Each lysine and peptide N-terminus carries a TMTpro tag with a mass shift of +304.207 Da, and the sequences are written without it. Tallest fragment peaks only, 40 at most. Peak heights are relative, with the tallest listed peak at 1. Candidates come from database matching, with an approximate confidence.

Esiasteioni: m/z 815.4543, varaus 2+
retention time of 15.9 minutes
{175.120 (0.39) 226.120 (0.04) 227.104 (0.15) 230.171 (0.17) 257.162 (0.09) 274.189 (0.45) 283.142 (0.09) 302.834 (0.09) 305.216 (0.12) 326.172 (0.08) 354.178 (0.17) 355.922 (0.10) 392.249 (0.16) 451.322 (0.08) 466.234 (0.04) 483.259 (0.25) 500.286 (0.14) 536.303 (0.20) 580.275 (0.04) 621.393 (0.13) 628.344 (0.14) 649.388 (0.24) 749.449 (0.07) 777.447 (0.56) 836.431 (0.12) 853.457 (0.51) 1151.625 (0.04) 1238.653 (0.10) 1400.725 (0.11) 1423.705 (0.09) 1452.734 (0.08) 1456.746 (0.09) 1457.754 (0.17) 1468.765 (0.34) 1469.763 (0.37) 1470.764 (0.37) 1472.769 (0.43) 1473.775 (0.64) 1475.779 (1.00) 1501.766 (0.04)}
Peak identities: 175.120: y1 +R; 274.189: y2 +V; 500.286: y4 +PE; 628.344: y6 +GA; 853.457: y8 +PQ; 1151.625: y11 +GLQ; 1238.653: y12 +S; 392.249: b1 +S; 536.303: b3 +SG; 649.388: b4 +L; 777.447: b5 +Q; 257.162: y2-NH3; 483.259: y4-NH3; 836.431: y8-NH3; 621.393: a4; 749.449: a5; 226.120: internal GAP; 283.142: internal PQG; 326.172: internal PEV; 354.178: internal QPQ; 580.275: internal PQGAPE; 305.216: intact tag
Top hit: SSGLQPQGAPEVR
Probability correct: 99%
Mods: only the fixed ones
Chemical formula: C63[13C]7H117N19[15N]2O23
Calculated monoisotopic mass: 1628.8807 Da
Mass error: +8.2 ppm
Share of listed intensity explained: 49%
Protein match: Kinesin family member 13B (Kif13b, A0A286YCV9)
Location: 1798-1810
Stretches of unproven order: P6-Q7, G8-A9, P10-E11

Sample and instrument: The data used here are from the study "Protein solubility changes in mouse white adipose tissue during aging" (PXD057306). Organism: Mus musculus. Cleavage enzyme: trypsin. Fragmentation was carried out by HCD, with Q Exactive HF as the instrument.